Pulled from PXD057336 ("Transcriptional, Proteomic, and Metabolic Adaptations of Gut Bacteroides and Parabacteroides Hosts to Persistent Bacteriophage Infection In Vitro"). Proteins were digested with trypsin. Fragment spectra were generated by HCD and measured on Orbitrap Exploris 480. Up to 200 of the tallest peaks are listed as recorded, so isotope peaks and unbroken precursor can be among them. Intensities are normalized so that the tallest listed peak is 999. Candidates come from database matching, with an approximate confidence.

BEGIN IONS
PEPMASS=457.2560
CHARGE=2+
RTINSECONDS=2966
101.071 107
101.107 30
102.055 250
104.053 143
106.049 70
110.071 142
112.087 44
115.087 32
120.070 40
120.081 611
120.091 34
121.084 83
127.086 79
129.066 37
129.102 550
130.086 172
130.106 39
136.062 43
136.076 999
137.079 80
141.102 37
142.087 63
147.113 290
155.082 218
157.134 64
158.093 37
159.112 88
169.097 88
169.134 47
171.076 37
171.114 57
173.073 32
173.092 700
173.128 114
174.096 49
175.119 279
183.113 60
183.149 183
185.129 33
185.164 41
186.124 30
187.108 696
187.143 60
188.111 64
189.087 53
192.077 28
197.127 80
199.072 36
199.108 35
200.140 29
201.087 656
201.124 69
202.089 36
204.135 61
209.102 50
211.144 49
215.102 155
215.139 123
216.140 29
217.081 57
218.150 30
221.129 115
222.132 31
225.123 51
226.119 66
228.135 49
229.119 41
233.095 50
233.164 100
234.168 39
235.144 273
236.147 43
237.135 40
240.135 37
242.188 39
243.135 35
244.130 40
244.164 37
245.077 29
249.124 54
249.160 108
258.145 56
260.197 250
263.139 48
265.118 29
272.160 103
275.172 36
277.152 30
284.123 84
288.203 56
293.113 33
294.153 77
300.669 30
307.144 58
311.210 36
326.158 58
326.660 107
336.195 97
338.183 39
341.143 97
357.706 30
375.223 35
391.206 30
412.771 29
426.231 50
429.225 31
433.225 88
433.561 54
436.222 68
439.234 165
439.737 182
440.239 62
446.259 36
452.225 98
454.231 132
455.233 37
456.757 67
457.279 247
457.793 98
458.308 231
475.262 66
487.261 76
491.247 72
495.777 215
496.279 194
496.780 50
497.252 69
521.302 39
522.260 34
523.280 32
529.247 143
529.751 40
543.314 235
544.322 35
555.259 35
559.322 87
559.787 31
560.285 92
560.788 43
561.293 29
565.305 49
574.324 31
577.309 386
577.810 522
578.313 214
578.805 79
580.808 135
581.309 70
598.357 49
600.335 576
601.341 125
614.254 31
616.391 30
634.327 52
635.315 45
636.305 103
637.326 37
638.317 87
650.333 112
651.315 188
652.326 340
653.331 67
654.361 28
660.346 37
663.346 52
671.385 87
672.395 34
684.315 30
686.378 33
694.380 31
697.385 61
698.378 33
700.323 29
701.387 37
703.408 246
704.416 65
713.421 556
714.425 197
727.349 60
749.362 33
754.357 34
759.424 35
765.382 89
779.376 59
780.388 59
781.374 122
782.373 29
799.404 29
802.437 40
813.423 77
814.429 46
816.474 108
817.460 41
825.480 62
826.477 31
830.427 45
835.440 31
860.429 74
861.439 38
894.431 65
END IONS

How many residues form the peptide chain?
The peptide has 9 residues.

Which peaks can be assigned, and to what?
y(1) +K: 147.113
y(2) +I: 260.197
y(3) +D: 375.223
y(4) +A: 446.259
y(5) +P: 543.314
y(5)++: 272.160
y(6) +G: 600.335
y(6)++: 300.669
y(7) +L: 713.421
b(2) +AE: 201.087
y(1)-H2O: 129.102
y(1)-NH3: 130.086
y(2)-H2O: 242.188
b(7)-H2O: 636.305
a(2): 173.092
internal-GPA: 226.119
internal-PAD: 284.123
internal-GPAD: 341.143
immonium K: 101.107
immonium E: 102.055
y(1)-H2O iso1: 130.106
a(2) iso1: 174.096
b(2) iso1: 202.089
y(5) iso1: 544.322
y(6) iso1: 601.341
y(7) iso1: 714.425

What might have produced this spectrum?
1) AELGPADIK (confidence 90%)

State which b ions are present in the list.
b2.

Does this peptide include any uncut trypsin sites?
None.

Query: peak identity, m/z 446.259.
Peak at m/z 446.259, assigned y(4): the last 4 residues (ADIK), charge 1+.